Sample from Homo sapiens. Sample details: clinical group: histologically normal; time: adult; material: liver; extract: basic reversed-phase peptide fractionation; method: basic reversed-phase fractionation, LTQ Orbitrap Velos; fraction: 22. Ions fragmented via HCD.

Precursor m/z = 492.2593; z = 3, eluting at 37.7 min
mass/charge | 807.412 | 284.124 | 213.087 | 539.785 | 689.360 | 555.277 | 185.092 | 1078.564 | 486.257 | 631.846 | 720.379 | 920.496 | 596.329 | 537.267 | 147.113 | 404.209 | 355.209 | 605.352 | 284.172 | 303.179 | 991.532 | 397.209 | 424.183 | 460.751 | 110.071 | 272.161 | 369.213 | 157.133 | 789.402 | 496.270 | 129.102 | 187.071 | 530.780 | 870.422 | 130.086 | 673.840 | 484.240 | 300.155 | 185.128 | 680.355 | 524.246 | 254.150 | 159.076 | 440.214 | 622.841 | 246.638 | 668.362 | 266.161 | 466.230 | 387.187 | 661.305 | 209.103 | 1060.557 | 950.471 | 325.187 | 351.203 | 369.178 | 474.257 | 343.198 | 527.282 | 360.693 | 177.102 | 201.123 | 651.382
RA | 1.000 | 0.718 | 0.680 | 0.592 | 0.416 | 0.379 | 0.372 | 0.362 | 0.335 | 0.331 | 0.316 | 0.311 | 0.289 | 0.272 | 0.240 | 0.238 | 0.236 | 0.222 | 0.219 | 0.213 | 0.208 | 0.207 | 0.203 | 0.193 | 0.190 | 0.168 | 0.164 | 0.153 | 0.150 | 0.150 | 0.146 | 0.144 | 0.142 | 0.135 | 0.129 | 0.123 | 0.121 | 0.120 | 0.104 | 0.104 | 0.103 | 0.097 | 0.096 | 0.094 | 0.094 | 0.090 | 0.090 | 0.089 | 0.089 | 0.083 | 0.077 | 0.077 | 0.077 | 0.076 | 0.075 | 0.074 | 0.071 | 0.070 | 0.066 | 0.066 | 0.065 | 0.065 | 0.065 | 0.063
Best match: PN(+0.98)ALSALSDLHAHK (prob. 99%)
Calculated mass: 1473.7576 Da
Precursor mass error: -1.0 ppm
Measured neutral mass: 1473.756 Da
Annotation: y1 (147.113); y2 (284.172); y3 (355.209); y4++ (246.638); y5 (605.352); y5++ (303.179); y6 (720.379); y6++ (360.693); y7 (807.412); y7++ (404.209); y8 (920.496); y8++ (460.751); y9 (991.532); y9++ (496.270); y10 (1078.564); y10++ (539.785); y11++ (596.329); y12++ (631.846); y13++ (689.360); b2 (213.087); b3 (284.124); b4 (397.209); b5 (484.240); b6 (555.277); b7 (668.362); b9 (870.422); y1-H2O (129.102); y1-NH3 (130.086); y2-H2O (266.161); y4-H2O (474.257); y7-H2O (789.402); y10-H2O (1060.557); y10-H2O++ (530.780); y12-H2O++ (622.841); y13-H2O++ (680.355); b5-H2O (466.230); b6-H2O (537.267); a2 (185.092); a4 (369.213); a6 (527.282); parent-H2O+++ (486.257); int. AL-CO (157.133); int. SA (159.076); int. AL (185.128); int. N(+0.98)A (187.071); int. LS (201.123); int. HA (209.103); int. ALS-H2O (254.150); int. ALS (272.161); int. N(+0.98)AL (300.155); int. ALSA (343.198); int. N(+0.98)ALS (387.187); imm(H) (110.071)